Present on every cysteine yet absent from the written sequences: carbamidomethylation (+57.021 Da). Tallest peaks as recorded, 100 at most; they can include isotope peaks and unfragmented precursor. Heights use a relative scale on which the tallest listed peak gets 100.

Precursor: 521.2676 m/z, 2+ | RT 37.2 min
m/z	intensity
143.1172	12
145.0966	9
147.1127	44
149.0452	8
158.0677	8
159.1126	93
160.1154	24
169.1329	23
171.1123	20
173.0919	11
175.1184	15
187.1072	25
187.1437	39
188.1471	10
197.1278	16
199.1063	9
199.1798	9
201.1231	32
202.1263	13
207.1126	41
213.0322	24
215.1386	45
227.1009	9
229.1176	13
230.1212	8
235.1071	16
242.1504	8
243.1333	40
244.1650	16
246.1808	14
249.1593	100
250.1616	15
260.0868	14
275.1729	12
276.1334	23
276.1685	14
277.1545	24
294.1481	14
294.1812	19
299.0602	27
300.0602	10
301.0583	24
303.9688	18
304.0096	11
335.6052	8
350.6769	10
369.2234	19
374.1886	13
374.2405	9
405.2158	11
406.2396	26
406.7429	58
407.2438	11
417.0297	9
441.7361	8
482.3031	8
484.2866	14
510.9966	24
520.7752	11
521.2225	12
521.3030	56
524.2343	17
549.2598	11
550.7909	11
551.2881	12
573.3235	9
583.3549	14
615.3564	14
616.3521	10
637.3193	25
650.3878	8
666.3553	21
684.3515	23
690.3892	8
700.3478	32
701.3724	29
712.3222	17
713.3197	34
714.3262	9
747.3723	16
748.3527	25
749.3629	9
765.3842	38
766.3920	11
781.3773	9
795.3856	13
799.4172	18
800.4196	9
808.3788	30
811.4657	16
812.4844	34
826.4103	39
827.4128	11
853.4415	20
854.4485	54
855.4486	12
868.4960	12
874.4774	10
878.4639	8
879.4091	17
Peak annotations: 147.1127 y1 +K, 294.1481 y2 +M(+15.99), 524.2343 y4 +TE, 637.3193 y5 +L, 765.3842 y6 +Q, 878.4639 y7 +I, 277.1545 b2 +YI, 405.2158 b3 +Q, 573.3235 y5-CH4SO, 747.3723 y6-H2O, 748.3527 y6-NH3, 374.1886 y6-H2O^2, 249.1593 a2, 250.1616 a2 iso1, 749.3629 y6-NH3 iso1, 766.3920 y6 iso1
Best candidate: YIQLTEM(+15.99)K
How sure: near certain, 99%
Elemental formula: C46H76N10O15S
Monoisotopic mass: 1040.5212 Da
Intensity explained: 19%
Backbone bonds with an ion: 6 of 7
Protein match: Tetratricopeptide repeat protein 9A (TTC9, G3MZ59)
Observed mass: 1040.521 Da
Order taken from the database: T5-E6

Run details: Species: Bos taurus. Sample details: material: hypothalamic arcuate nucleus. The digestion used trypsin. Fragment spectra were generated by HCD and measured on Q Exactive HF.